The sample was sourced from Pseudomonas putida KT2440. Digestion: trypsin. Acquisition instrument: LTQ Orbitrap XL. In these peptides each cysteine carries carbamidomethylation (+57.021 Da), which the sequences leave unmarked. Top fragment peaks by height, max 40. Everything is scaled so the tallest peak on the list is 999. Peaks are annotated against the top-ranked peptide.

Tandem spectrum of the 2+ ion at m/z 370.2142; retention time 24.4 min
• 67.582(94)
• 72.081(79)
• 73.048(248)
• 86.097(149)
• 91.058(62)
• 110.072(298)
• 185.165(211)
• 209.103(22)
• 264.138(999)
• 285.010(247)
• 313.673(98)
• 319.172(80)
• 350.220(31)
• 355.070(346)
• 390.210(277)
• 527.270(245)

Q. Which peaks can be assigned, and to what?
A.
72.081,immonium V
86.097,immonium L/I
110.072,immonium H
185.165,a2
209.103,HA internal
264.138,y5++
313.673,y6++
319.172,y3
350.220,b3
390.210,y4
527.270,y5

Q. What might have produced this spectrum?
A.
* LVHASGR | probable, 95%

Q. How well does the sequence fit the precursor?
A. That is an error of +0.2 ppm, since the calculated m/z is 370.2141.

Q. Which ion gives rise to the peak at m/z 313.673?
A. The m/z 313.673 peak is y6++, meaning the last 6 residues (VHASGR), charge 2+.

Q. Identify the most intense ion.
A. At m/z 264.138 the ion is y5++, which denotes the last 5 residues (HASGR), charge 2+.

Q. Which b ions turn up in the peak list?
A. b3.